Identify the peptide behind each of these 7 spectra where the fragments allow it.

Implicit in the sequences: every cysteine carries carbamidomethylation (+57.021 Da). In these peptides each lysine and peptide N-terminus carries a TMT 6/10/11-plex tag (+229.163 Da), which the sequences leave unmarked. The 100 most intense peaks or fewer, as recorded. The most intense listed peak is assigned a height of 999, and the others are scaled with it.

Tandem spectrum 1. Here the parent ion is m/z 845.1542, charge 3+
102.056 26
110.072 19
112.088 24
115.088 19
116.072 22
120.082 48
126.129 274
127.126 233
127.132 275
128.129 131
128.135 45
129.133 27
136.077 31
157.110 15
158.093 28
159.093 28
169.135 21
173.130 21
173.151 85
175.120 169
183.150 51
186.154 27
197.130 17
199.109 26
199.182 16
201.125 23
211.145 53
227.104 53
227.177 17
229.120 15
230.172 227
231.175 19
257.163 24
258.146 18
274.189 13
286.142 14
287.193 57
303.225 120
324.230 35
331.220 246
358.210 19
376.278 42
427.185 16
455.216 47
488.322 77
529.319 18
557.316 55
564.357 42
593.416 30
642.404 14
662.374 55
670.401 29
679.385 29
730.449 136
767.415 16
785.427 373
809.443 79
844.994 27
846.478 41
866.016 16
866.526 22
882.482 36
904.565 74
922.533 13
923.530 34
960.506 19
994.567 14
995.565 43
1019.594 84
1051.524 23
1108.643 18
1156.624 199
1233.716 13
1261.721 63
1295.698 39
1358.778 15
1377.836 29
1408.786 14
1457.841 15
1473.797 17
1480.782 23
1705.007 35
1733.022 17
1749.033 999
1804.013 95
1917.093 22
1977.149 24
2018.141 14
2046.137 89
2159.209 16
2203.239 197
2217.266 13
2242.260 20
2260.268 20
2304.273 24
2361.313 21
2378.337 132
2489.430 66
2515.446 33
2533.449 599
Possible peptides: {"TPQ(+0.98)IDPILLRPVDDLELTVR": 0.95}
Cleavages seen: 15 of 19
Ion assignments: 102.06: E immonium; 112.09: R-NH3 immonium; 126.13: tag reporter; 127.13: tag reporter; 127.13: tag reporter; 128.13: tag reporter; 128.14: tag reporter; 129.13: tag reporter; 157.11: y1-H2O; 158.09: y1-NH3; 169.14: int. PV-CO; 173.13: int. TV-CO; 175.12: y1; 183.15: int. PI-CO; 197.13: int. PV; 199.11: int. PQ(+0.98)-CO; 199.18: int. IL-CO; 201.13: int. TV; 211.15: int. PI; 227.10: int. PQ(+0.98); 227.18: int. IL; 229.12: int. ID; 230.17: whole tag; 231.18: whole tag 13C; 257.16: y2-NH3; 274.19: y2; 303.23: a1; 324.23: int. PIL; 331.22: b1; 358.21: y3-NH3; 427.19: int. PVDD; 455.22: int. PQ(+0.98)ID; 488.32: y4; 529.32: a3; 557.32: b3; 593.42: int. PILLR; 642.40: a4; 670.40: b4; 730.45: y6; 767.42: b5-H2O; 785.43: b5; 866.02: y15-H2O++; 882.48: b6; 923.53: y16-H2O++; 960.51: y8; 995.57: b7; 1108.64: b8; 1156.62: y10; 1295.70: y11-NH3; 1377.84: b10; 1408.79: y12-NH3; 1749.03: y15; 1804.01: b14; 1917.09: b15; 1977.15: y17; 2018.14: a16; 2046.14: b16; 2159.21: b17; 2203.24: y19; 2242.26: b18-H2O; 2260.27: b18; 2533.45: p

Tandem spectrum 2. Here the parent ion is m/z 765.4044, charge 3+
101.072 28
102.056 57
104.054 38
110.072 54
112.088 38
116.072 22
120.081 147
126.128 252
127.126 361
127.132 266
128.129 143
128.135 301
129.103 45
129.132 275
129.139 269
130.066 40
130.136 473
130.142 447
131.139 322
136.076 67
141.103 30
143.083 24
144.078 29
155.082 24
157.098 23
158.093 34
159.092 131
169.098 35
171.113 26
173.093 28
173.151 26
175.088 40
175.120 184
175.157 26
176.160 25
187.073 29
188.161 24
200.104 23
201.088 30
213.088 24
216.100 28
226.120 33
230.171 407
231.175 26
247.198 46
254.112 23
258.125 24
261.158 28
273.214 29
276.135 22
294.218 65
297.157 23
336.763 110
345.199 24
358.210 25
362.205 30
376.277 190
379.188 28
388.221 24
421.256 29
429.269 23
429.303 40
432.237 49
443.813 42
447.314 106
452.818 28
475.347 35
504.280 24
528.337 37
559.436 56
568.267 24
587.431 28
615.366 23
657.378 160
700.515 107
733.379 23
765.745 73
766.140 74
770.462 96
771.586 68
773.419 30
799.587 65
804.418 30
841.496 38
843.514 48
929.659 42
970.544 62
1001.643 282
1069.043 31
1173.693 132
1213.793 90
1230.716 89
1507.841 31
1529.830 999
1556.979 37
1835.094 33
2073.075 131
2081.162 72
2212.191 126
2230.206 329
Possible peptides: {"KIVSDGNGM(+15.99)NAW(+15.99)VAWR": 0.40}
Ion assignments: 104.05: M immonium; 112.09: R-NH3 immonium; 126.13: tag reporter; 127.13: tag reporter; 127.13: tag reporter; 128.13: tag reporter; 128.14: tag reporter; 129.13: tag reporter; 129.14: tag reporter; 130.14: tag reporter; 130.14: tag reporter; 131.14: tag reporter; 158.09: y1-NH3; 159.09: W immonium; 175.12: y1; 230.17: whole tag; 231.18: whole tag 13C; 294.22: b1++; 432.24: y3; 443.81: b4++; 559.44: a1; 587.43: b1; 615.37: b8++; 700.52: b2; 733.38: y5; 771.59: a3; 799.59: b3; 804.42: y6; 1001.64: b5

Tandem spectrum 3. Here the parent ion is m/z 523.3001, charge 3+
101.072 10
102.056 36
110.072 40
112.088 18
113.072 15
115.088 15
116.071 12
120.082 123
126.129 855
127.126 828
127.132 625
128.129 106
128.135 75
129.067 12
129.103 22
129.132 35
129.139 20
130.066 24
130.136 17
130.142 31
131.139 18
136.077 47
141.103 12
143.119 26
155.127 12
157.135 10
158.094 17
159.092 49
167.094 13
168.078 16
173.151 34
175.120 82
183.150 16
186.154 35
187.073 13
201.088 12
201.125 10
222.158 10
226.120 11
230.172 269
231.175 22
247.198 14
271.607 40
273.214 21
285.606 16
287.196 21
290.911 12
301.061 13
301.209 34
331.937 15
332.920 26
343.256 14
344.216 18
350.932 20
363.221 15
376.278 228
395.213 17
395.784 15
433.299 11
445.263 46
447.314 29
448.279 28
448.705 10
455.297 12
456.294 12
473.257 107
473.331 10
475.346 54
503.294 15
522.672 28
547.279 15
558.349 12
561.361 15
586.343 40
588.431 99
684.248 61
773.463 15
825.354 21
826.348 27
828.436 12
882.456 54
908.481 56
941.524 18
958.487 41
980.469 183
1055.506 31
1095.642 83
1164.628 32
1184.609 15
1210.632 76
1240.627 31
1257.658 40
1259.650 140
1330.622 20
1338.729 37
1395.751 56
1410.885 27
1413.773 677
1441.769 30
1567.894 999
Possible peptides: {"GGEIWADLVK with a sodium ion in place of a proton (+21.982 Da); the site is not settled": 0.90}
Ion assignments: 102.06: E immonium; 126.13: tag reporter; 127.13: tag reporter; 127.13: tag reporter; 128.13: tag reporter; 128.14: tag reporter; 129.13: tag reporter; 129.14: tag reporter; 130.14: tag reporter; 130.14: tag reporter; 131.14: tag reporter; 159.09: W immonium; 230.17: whole tag; 231.18: whole tag 13C; 287.20: b1; 344.22: b2; 363.22: y4++; 376.28: y1; 445.26: a3; 473.26: b3; 475.35: y2; 558.35: a4; 586.34: b4; 588.43: y3; 980.47: b7; 1095.64: y7; 1567.89: p

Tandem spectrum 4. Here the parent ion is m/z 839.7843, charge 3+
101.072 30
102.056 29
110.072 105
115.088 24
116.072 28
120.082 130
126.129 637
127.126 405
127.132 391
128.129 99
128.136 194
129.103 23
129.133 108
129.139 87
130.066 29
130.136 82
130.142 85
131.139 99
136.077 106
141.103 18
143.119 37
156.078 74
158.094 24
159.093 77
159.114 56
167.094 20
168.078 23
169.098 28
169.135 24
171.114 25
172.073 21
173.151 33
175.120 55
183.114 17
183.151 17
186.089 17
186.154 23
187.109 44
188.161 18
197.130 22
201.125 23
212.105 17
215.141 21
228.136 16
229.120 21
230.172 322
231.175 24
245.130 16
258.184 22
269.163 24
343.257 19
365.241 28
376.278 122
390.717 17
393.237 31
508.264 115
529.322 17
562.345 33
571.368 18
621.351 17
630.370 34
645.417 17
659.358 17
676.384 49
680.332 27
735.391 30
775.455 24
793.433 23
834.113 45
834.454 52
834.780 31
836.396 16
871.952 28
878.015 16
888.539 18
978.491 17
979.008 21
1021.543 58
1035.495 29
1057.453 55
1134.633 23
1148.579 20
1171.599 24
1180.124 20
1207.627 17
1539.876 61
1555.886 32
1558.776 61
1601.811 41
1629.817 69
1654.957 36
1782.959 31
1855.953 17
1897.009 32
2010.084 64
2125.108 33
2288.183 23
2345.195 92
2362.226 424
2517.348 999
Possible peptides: unassigned

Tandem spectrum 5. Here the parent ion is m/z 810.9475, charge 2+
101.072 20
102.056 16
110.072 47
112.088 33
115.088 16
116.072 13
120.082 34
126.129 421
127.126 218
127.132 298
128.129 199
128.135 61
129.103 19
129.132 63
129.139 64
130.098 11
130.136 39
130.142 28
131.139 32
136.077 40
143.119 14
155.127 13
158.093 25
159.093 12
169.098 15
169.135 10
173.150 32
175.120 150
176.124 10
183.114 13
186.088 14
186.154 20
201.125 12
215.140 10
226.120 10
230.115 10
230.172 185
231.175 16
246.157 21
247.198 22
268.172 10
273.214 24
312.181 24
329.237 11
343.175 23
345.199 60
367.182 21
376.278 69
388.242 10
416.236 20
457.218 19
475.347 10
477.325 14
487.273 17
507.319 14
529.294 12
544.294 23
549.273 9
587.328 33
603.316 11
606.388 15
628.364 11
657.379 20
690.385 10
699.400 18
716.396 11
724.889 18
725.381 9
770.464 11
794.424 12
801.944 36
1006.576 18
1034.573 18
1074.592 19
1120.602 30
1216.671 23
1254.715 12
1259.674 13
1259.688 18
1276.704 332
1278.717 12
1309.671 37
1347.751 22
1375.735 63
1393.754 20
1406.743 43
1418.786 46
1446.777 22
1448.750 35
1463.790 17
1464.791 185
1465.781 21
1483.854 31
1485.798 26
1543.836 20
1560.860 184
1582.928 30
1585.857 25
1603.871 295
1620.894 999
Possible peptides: {"DAAGILLEINNAR, carrying a sodium ion in place of a proton (+21.982 Da) at an undetermined site": 0.90}
Ion assignments: 112.09: R-NH3 immonium; 126.13: tag reporter; 127.13: tag reporter; 127.13: tag reporter; 128.13: tag reporter; 128.14: tag reporter; 129.13: tag reporter; 129.14: tag reporter; 130.14: tag reporter; 130.14: tag reporter; 131.14: tag reporter; 158.09: y1-NH3; 175.12: y1; 176.12: y1 13C; 230.17: whole tag; 231.18: whole tag 13C; 246.16: y2; 343.18: y3-NH3; 345.20: b1; 388.24: a2; 416.24: b2; 457.22: y4-NH3; 487.27: b3; 544.29: b4; 587.33: y5; 657.38: b5; 770.46: b6; 801.94: p-H2O++; 1006.58: a8; 1034.57: b8; 1259.67: y12-NH3; 1276.70: y12; 1347.75: a11; 1375.74: b11; 1418.79: a12; 1446.78: b12; 1620.89: p

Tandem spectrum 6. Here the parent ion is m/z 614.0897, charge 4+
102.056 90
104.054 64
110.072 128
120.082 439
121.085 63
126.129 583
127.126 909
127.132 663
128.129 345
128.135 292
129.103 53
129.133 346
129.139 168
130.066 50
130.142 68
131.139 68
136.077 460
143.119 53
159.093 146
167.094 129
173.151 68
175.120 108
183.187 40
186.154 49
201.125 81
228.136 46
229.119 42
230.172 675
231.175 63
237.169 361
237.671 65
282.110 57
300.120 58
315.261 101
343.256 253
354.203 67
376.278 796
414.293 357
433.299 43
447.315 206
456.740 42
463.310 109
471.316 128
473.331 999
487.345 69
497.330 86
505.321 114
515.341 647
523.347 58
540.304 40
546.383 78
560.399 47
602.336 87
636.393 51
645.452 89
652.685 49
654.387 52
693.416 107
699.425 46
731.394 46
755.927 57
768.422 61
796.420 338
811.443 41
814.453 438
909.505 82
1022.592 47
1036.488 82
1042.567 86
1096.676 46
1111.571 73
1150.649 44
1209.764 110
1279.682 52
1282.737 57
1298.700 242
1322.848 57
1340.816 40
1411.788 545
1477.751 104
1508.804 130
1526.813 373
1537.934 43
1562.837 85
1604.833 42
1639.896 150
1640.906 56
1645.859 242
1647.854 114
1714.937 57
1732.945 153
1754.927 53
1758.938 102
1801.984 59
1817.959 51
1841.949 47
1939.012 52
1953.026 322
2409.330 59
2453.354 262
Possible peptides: unidentified

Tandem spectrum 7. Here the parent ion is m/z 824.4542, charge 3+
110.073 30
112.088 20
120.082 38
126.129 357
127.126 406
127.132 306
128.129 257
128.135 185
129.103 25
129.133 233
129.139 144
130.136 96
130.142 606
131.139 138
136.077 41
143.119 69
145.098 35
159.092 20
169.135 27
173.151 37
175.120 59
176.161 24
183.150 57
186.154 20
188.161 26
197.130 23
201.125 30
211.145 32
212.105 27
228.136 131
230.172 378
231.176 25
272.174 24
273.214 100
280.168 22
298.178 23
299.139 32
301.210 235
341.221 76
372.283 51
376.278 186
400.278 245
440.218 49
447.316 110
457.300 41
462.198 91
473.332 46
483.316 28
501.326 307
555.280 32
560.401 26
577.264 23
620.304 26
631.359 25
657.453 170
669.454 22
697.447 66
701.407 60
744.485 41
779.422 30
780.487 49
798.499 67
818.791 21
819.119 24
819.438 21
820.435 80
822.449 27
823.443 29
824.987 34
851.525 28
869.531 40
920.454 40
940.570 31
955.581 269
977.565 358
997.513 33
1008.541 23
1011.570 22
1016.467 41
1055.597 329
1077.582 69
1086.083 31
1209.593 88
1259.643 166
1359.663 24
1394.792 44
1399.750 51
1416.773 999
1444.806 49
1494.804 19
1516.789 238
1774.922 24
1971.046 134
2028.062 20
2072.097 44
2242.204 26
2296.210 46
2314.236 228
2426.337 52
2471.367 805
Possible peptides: {"AVTPVTAADPLNDPNSPLAK, carrying a sodium ion in place of a proton (+21.982 Da) at an undetermined site": 0.90}
Ion assignments: 126.13: tag reporter; 127.13: tag reporter; 127.13: tag reporter; 128.13: tag reporter; 128.14: tag reporter; 129.13: tag reporter; 129.14: tag reporter; 130.14: tag reporter; 130.14: tag reporter; 131.14: tag reporter; 169.14: int. PV-CO; 183.15: int. PL-CO; 197.13: int. PV; 201.13: int. VT; 211.15: int. PL; 212.11: int. PN; 228.14: int. LN; 230.17: whole tag; 231.18: whole tag 13C; 273.21: a1; 280.17: int. VTP-H2O; 298.18: int. VTP; 299.14: int. PNS; 301.21: b1; 372.28: a2; 376.28: y1; 400.28: b2; 440.22: int. DPLN; 447.32: y2; 462.20: int. PLND(+21.98); 473.33: a3; 483.32: b3-H2O; 501.33: b3; 555.28: int. PVTAAD; 560.40: y3; 657.45: y4; 669.45: a5; 697.45: b5; 744.49: y5; 780.49: b6-H2O; 798.50: b6; 818.79: p-NH3+++; 819.12: p-NH3+++ 13C; 851.53: b7-H2O; 869.53: b7; 940.57: b8; 955.58: y7; 1055.60: b9; 1086.08: y19++; 1399.75: y11-NH3; 1416.77: y11; 1516.79: b13; 1774.92: y15; 1971.05: y17; 2072.10: y18; 2471.37: p

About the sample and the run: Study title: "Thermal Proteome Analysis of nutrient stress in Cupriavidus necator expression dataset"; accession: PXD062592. Taxon: Cupriavidus necator H16. The peptides result from digestion with trypsin. Data were collected on Q Exactive. Peaks come from MaxQuant's processed lists, in which most multiply charged fragments are given as 1+.